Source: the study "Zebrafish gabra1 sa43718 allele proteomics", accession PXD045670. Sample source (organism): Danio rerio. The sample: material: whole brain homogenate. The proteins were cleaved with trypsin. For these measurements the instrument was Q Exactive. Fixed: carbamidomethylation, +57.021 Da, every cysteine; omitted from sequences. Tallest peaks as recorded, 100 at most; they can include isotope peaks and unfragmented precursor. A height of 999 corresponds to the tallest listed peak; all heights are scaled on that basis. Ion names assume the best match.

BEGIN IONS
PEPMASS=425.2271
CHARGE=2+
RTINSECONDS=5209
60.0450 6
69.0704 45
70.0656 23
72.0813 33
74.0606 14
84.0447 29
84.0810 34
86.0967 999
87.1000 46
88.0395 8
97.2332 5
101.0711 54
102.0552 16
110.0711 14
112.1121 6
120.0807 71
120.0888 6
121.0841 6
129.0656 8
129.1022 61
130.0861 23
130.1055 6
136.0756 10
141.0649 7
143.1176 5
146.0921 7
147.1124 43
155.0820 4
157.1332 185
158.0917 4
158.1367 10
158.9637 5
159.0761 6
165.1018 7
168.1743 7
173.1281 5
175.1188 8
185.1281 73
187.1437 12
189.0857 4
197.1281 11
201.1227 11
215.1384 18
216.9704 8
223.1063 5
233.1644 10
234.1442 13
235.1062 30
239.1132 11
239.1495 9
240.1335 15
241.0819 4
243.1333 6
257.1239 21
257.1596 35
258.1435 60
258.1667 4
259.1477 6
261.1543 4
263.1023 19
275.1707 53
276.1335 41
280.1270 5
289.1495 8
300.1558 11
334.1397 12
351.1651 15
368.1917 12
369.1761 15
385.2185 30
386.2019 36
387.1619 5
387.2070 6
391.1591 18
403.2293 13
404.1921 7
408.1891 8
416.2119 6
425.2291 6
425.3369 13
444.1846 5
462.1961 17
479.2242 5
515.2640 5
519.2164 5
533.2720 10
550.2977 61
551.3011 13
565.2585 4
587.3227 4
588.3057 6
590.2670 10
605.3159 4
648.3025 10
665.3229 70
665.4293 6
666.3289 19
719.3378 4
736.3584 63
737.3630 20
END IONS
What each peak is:
147.1124,y1
275.1707,y2
403.2293,y3
550.2977,y4
665.3229,y5
736.3584,y6
185.1281,b2
300.1558,b3
129.1022,y1-H2O
130.0861,y1-NH3
257.1596,y2-H2O
258.1435,y2-NH3
385.2185,y3-H2O
386.2019,y3-NH3
533.2720,y4-NH3
648.3025,y5-NH3
719.3378,y6-NH3
157.1332,a2
425.2291,precursor 2+
235.1062,internal-DF-CO
257.1239,internal-QQ
263.1023,internal-DF
276.1335,internal-FQ
334.1397,internal-ADF
391.1591,internal-DFQ
404.1921,internal-FQQ
462.1961,internal-ADFQ
519.2164,internal-DFQQ
84.0447,immonium Q-NH3
84.0810,immonium K-NH3
86.0967,immonium L/I
88.0395,immonium D
101.0711,immonium Q
120.0807,immonium F
87.1000,immonium L/I isotope
121.0841,immonium F isotope
130.1055,y1-H2O isotope
158.1367,a2 isotope
259.1477,y2-NH3 isotope
387.2070,y3-NH3 isotope
551.3011,y4 isotope
666.3289,y5 isotope
737.3630,y6 isotope
Rank 1: IADFQQK [99%]
Mods: none
Molecular formula: C38H60N10O12
Error: +0.5 ppm
Backbone bonds with an ion: 6 of 6
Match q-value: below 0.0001
Protein: NADH dehydrogenase [ubiquinone] flavoprotein 1, mitochondrial (ndufv1, Q6AZA2)
Location: 481-487